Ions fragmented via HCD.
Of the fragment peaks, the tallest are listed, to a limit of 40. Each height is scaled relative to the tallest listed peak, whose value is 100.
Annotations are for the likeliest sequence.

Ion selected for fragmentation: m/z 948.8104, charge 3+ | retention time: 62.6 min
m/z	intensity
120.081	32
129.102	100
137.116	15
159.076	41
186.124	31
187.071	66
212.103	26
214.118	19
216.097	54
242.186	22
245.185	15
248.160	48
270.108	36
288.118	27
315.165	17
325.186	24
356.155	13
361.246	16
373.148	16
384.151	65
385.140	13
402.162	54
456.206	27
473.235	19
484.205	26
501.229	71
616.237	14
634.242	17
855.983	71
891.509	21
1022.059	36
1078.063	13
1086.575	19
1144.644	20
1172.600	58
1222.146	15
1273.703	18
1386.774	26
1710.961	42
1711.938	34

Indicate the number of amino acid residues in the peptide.
27 residues.

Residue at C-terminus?
T, threonine.

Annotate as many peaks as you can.
248.16 → y(2)
361.25 → y(3)
1144.64 → y(10)
1273.70 → y(11)
1386.77 → y(12)
1710.96 → y(15)
855.98 → y(15)²⁺
891.51 → y(16)²⁺
1022.06 → y(19)²⁺
1086.58 → y(20)²⁺
1172.60 → y(22)²⁺
1222.15 → y(23)²⁺
187.07 → b(2)
288.12 → b(3)
402.16 → b(4)
501.23 → b(5)
1078.06 → y(20)-NH3²⁺
270.11 → b(3)-H2O
384.15 → b(4)-H2O
484.21 → b(5)-NH3
159.08 → a(2)
473.24 → a(5)
186.12 → internal NV-CO
212.10 → internal PN
214.12 → internal NV
216.10 → internal TN
242.19 → internal LK
315.17 → internal TNV
325.19 → internal PNI
120.08 → immonium F

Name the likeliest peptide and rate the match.
DATNVGDEGGFAPNILENKEGLELLKT (firm, 99%)

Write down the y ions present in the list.
y2, y3, y10, y11, y12, y15, y16, y19, y20, y22 and y23.

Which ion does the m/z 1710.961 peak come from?
Identity of m/z 1710.961: y(15) - the last 15 residues (PNILENKEGLELLKT), charge 1+.

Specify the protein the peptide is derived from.
Alpha-enolase (ENO1, P06733), residues 203 to 229.

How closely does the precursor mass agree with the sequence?
Calculated m/z: 948.8136; error: -3.3 ppm.